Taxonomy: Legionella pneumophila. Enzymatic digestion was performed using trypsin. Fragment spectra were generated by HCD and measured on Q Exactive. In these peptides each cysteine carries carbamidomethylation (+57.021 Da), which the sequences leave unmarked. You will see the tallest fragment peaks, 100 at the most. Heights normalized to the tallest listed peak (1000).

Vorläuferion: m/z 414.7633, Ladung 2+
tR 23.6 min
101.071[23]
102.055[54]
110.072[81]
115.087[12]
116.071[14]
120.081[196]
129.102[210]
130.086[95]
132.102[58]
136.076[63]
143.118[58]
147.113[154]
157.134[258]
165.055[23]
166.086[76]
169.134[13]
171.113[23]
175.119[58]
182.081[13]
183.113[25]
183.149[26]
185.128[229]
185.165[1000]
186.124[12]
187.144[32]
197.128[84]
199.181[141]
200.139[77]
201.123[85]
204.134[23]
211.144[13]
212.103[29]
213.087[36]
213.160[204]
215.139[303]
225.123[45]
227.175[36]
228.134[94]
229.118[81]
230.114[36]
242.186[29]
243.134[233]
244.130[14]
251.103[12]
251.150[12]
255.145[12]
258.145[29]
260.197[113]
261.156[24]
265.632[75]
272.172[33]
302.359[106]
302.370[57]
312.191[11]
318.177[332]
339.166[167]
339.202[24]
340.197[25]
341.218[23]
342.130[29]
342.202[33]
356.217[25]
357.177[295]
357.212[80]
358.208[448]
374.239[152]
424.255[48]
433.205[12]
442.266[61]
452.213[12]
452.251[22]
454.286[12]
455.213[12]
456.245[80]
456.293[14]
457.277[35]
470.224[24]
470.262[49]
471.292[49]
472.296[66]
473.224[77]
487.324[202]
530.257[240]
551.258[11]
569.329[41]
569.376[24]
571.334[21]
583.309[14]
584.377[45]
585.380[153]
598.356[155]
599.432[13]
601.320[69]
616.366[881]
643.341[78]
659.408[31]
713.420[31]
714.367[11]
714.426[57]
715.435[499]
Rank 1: IVELNIK (0.99)
Mods: none
Chemical formula: C38H69N9O11
Calculated mass: 827.5117 Da
Share of listed intensity explained: 47%
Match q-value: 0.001
Precursor neutral mass: 827.512 Da
Residues whose order the peaks leave open: none
Ion assignments:
147.11 y1
260.20 y2
374.24 y3
487.32 y4
616.37 y5
715.44 y6
213.16 b2
342.20 b3
569.33 b5
129.10 y1-H2O
130.09 y1-NH3
242.19 y2-H2O
357.21 y3-NH3
598.36 y5-H2O
185.17 a2
339.17 internal ELN-H2O
341.22 internal LNI
357.18 internal ELN
456.25 internal VELN
470.26 internal ELNI
102.06 imm E